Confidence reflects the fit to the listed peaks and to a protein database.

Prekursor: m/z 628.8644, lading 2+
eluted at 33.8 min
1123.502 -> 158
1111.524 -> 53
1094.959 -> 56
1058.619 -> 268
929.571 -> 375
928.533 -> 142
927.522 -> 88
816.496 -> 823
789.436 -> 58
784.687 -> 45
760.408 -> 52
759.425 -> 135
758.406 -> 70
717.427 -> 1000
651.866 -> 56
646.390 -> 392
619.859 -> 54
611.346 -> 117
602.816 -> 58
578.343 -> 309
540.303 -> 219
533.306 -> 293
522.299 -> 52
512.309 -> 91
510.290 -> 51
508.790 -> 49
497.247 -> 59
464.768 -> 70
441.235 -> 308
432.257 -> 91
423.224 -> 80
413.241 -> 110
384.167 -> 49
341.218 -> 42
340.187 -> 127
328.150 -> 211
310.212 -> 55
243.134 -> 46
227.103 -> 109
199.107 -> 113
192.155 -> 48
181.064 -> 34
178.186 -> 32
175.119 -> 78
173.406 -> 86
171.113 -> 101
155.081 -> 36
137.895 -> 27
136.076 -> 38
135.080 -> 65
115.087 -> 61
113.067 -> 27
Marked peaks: 175.119 -> y1 +R, 432.257 -> y4 +GSL, 533.306 -> y5 +T, 646.390 -> y6 +I, 717.427 -> y7 +A, 816.496 -> y8 +V, 929.571 -> y9 +L, 1058.619 -> y10 +Q(+0.98), 578.343 -> y11++ +P, 199.107 -> b2 +TP, 328.150 -> b3 +Q(+0.98), 441.235 -> b4 +L, 540.303 -> b5 +V, 611.346 -> b6 +A, 423.224 -> b4-H2O, 522.299 -> b5-H2O, 171.113 -> a2, 413.241 -> a4, 512.309 -> a5, 619.859 -> prec-H2O++, 227.103 -> int. PQ(+0.98), 243.134 -> int. Q(+0.98)L, 340.187 -> int. PQ(+0.98)L, 510.290 -> int. PQ(+0.98)LVA
Sequence: TPQ(+0.98)LVAITGSLR - very high
Elemental formula: C55H97N15O18 | Calculated monoisotopic mass: 1255.7136 Da | Error: +0.5 ppm | Backbone bonds with an ion: 9 of 11 | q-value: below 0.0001 | Organism: Ferrimicrobium acidiphilum | Measured neutral mass: 1255.714 Da | Residues the ladder does not order: G9-L11

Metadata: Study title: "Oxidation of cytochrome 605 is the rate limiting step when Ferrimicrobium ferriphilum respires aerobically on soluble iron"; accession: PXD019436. The specimen is from Ferrimicrobium acidiphilum DSM 19497. The sample: strain: DSM 19497; material: cells. Peptides were generated by digestion with trypsin. Acquired on Orbitrap Fusion with HCD.